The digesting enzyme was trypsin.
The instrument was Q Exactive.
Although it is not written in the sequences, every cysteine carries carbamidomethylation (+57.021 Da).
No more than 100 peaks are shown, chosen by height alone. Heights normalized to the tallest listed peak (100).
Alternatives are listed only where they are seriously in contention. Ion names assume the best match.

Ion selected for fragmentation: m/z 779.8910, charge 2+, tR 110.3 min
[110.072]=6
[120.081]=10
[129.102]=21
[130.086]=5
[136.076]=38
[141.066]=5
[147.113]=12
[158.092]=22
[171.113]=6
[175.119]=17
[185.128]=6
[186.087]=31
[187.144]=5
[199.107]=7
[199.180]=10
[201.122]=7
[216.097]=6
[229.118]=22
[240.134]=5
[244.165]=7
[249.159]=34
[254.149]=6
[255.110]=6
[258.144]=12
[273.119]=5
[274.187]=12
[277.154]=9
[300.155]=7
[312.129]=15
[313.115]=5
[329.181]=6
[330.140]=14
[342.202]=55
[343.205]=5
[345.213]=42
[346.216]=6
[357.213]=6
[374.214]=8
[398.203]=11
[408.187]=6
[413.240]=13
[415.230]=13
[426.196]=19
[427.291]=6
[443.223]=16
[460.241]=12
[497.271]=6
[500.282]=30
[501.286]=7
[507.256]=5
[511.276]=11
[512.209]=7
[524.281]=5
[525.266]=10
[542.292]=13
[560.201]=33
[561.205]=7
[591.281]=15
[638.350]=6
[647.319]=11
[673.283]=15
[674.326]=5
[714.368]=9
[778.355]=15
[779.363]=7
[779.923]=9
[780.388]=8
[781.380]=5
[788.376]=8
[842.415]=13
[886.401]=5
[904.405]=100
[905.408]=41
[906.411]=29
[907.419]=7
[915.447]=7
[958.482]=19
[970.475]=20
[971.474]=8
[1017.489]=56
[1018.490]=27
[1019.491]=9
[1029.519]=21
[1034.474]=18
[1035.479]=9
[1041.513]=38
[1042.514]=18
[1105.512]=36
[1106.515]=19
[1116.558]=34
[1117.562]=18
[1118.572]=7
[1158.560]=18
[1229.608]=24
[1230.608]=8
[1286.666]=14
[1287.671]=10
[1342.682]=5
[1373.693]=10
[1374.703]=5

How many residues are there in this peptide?
Number of residues: 15.

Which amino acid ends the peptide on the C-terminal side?
Lysine [K].

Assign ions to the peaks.
904.405	y8
1017.489	y9
345.213	y3
905.408	y8 iso1
1116.558	y10
560.201	int(PTDMD)
186.087	b2
906.411	y8 iso2
1018.490	y9 iso1
158.092	a2
129.102	y1-H2O
426.196	b5-NH3
1117.562	y10 iso1
443.223	b5
591.281	y5
312.129	b4-H2O
1286.666	y12
330.140	b4
542.292	b6
415.230	a5
258.144	int(SGL)
147.113	y1
460.241	y4
1373.693	y13
525.266	b6-NH3
1287.671	y12 iso1
1019.491	y9 iso2
907.419	y8 iso3
1118.572	y10 iso2
561.205	int(PTDMD) iso1
357.213	int(SGLV)
638.350	b7-NH3
255.110	b3-H2O
346.216	y3 iso1
329.181	int(ASGL)
216.097	int(ASG)
273.119	b3
524.281	b6-H2O
130.086	y1-NH3
1374.703	y13 iso1
313.115	b4-NH3
886.401	y8-H2O
240.134	int(SGL-H2O)

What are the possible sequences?
NASGLVLPTDMDPTK
ID confidence: 0.99
Alternative assignments: n/a

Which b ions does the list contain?
b2, b3, b4, b5 and b6.

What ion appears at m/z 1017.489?
m/z 1017.489 is assigned as y9, that is, the last 9 residues (LPTDMDPTK), charge 1+.